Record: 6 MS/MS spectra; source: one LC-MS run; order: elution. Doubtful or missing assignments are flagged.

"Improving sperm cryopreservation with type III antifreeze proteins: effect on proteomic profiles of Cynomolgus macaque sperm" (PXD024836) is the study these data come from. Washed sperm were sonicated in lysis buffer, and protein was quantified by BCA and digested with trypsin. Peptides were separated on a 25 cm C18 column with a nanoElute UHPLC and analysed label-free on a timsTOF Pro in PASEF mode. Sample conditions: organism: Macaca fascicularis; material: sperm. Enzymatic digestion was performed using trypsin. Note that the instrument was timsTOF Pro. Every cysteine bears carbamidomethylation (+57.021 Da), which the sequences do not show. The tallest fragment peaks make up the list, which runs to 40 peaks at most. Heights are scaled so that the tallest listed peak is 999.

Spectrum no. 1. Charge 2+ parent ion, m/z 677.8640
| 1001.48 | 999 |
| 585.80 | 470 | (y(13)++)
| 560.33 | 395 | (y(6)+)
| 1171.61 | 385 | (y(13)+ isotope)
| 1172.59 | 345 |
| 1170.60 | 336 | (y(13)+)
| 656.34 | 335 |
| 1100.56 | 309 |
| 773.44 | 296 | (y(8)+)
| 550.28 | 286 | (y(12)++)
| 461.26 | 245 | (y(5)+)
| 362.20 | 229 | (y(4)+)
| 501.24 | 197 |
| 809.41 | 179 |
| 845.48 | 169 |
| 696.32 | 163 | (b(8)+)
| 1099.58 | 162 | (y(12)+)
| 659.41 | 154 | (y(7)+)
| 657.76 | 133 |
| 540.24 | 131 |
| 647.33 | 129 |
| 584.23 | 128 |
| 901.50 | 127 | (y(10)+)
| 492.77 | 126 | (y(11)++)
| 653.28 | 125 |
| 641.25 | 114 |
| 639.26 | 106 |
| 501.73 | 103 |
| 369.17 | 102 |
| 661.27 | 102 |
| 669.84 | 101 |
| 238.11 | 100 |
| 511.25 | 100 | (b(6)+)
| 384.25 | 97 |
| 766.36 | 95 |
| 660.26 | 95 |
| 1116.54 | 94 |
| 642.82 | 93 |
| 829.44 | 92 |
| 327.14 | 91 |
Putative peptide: AIADT(-18.01)GANVVVTGGK [moderate] / AIAD(-18.01)TGANVVVTGGK [very weak]

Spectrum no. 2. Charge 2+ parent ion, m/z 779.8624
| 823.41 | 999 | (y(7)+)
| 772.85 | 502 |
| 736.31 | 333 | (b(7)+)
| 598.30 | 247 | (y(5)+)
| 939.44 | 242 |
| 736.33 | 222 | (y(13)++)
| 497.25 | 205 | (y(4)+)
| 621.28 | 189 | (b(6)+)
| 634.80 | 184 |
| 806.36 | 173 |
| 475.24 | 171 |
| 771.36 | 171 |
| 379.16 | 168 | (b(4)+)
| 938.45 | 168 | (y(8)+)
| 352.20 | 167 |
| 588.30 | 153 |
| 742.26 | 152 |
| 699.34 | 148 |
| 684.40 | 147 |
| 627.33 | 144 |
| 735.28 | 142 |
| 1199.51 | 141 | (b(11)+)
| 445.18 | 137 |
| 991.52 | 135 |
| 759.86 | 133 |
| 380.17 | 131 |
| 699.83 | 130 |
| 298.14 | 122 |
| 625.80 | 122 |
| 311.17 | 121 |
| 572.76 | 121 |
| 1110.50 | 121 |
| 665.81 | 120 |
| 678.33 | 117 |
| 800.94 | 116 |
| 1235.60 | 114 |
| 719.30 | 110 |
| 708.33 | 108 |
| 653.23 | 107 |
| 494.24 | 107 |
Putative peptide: SGFSLEDPQTHANR [moderate]

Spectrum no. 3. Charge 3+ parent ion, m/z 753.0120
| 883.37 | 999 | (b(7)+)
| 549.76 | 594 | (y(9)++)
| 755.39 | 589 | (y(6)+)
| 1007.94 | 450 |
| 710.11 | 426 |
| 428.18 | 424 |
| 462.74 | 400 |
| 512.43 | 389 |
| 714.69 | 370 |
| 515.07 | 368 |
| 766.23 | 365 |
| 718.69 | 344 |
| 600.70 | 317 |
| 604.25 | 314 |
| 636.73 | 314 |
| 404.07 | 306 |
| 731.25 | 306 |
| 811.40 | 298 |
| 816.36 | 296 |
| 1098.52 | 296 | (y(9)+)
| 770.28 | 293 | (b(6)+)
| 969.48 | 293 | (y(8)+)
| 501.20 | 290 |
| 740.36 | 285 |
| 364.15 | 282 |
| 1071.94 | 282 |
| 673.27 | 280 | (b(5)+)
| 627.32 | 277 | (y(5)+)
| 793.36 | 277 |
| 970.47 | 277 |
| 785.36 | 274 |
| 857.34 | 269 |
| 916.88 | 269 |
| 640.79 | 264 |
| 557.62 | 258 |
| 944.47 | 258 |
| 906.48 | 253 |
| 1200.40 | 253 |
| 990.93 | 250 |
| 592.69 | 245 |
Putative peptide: CVFEHN(-17.03)IYLEDVQM(+15.99)VHPK [weak]

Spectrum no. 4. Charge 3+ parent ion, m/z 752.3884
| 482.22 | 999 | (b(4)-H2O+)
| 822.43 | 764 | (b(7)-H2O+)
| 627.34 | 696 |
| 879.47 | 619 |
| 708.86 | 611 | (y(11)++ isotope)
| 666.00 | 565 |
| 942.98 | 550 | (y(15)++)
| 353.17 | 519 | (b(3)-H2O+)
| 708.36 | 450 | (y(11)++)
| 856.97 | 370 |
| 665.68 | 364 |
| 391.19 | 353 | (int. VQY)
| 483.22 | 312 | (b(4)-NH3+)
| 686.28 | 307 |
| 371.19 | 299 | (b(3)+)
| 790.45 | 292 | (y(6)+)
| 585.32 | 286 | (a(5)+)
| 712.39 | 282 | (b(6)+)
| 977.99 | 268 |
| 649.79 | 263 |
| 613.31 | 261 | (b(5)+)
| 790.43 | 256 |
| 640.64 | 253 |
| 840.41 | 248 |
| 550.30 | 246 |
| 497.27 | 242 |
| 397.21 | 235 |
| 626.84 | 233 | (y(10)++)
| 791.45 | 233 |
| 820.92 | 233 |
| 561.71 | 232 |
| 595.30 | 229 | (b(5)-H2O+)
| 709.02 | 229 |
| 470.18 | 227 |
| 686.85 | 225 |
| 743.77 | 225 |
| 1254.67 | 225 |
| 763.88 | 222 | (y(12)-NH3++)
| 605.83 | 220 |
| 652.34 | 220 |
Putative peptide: ELQELVQYPVEHPDK(+43.01)FLK [very weak]

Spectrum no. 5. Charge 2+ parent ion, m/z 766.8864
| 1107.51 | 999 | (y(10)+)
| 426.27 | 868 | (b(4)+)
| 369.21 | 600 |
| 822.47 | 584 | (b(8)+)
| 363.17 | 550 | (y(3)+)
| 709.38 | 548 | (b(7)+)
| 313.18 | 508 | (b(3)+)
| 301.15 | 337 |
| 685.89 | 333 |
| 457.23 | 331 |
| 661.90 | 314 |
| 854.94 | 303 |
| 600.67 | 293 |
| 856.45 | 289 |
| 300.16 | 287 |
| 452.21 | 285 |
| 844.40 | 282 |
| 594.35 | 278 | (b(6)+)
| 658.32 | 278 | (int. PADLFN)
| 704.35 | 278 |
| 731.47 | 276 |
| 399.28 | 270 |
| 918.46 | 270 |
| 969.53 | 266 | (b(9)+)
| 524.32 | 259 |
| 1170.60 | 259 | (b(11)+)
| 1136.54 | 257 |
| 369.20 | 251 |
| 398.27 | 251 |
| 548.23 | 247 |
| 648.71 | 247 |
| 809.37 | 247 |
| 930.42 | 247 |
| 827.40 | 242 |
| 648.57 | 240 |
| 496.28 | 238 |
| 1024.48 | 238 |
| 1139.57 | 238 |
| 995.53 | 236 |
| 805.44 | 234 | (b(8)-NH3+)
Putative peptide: VVNLPADLFNSVMN [very strong]
Monoisotopic mass: 1531.7705 Da

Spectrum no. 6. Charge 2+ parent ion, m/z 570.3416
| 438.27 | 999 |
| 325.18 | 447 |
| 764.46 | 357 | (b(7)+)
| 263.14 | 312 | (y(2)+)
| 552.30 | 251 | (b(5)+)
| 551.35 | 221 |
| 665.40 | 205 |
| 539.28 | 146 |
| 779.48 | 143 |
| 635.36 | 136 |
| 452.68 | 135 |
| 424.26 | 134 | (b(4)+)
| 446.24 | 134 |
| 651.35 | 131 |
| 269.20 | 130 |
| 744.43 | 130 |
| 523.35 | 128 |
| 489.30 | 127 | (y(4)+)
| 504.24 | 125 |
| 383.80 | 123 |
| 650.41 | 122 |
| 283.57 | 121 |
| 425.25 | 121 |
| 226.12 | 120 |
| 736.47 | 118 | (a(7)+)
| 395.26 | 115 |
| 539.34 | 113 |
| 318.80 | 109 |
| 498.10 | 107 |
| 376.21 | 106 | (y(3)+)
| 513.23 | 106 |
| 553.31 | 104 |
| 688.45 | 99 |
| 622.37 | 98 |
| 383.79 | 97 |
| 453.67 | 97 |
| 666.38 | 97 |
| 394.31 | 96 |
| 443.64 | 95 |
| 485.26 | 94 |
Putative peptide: LNVPQVLLPF [very strong]
Monoisotopic mass: 1138.6750 Da